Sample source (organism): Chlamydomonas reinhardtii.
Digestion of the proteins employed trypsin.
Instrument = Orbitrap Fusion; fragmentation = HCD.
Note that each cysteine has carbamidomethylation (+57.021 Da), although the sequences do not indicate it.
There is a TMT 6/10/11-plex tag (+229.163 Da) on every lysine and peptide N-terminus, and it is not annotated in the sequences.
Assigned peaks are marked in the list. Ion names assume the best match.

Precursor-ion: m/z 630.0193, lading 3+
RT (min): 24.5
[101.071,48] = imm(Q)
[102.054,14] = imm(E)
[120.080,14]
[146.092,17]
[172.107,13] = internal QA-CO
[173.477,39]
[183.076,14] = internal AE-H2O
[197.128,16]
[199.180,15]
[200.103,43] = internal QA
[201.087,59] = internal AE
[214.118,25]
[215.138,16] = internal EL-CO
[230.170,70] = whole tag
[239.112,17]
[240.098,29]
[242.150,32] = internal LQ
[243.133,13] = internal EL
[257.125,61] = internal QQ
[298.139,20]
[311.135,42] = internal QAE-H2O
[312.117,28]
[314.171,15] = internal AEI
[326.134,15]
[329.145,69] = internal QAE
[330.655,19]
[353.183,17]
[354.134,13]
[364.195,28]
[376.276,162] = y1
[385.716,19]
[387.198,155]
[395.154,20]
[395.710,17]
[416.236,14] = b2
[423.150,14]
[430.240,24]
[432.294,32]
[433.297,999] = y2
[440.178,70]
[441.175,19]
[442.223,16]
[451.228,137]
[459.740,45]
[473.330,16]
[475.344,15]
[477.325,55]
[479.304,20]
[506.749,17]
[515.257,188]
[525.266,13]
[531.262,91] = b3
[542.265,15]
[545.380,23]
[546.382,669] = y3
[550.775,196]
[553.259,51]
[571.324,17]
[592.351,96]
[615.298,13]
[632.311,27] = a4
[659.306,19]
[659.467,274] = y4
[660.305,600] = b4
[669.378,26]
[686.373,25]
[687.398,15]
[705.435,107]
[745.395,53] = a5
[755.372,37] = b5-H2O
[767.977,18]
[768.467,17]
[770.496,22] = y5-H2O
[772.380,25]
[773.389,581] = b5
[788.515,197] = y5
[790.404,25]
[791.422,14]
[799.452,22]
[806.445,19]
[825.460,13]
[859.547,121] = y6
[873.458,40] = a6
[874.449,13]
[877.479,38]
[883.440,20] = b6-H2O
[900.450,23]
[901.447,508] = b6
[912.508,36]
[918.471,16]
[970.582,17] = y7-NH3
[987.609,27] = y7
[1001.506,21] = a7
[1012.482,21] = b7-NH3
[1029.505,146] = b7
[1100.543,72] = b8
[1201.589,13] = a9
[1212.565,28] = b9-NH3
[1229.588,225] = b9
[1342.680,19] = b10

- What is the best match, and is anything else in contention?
  GEDELQQAEILGK (confident)

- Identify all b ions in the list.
  b2, b3, b4, b5, b6, b7, b8, b9 and b10.